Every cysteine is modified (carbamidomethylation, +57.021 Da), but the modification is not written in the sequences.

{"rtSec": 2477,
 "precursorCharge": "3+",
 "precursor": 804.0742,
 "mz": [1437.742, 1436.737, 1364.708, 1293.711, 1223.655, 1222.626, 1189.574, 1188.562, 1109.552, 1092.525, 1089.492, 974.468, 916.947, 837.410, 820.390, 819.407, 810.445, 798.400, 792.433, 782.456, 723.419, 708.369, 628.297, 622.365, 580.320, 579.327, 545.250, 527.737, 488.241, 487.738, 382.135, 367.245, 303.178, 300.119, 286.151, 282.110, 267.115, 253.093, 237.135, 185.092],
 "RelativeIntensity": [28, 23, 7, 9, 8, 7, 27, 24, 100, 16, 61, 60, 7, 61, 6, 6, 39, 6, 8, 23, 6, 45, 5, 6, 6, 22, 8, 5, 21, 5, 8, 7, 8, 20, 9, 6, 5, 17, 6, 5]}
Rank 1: RPLPTGTSPSDIVDHEEYIQR
P(correct): 99%
Molecular formula: C104H164N30O36
Intensity explained: 90%
Bonds covered: 12 of 20
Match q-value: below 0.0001
Protein: Cilia- and flagella-associated protein 206 (LMXM_36_6030, E9AU38)
Neutral mass: 2409.201 Da
Residues the ladder does not order: R1-L3, P4-G6, P9-D11, Y18-I19, Q20-R21
Matched peaks: 185.09 [internal SP], 237.14 [b2-NH3], 253.09 [internal DH], 282.11 [internal PSD-H2O], 286.15 [y2-NH3], 300.12 [internal PSD], 303.18 [y2], 367.25 [b3], 382.14 [internal DHE], 487.74 [y7^2], 545.25 [y8^2], 579.33 [y4], 622.37 [b6], 708.37 [y5], 723.42 [b7], 782.46 [a8], 792.43 [b8-H2O], 798.40 [precursor-NH3^3], 810.45 [b8], 819.41 [y6-H2O], 820.39 [y6-NH3], 837.41 [y6], 974.47 [y7], 1089.49 [y8], 1092.53 [b11-NH3], 1109.55 [b11], 1188.56 [y9], 1189.57 [y9 iso1], 1222.63 [b12], 1436.74 [b14], 1437.74 [b14 iso1]

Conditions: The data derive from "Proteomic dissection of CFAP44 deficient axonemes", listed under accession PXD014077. Sample: Leishmania mexicana MHOM/GT/2001/U1103. Recorded for this sample: strain: MHOM/GT/2001/U1103 Cas9 T7; material: flagellar skeletons (axonemes) of promastigotes; genotype: parental (Cas9 T7); extract: detergent- and salt-insoluble flagellar skeleton fraction. For digestion, trypsin was used. The instrument was Q Exactive, and the fragmentation method was HCD.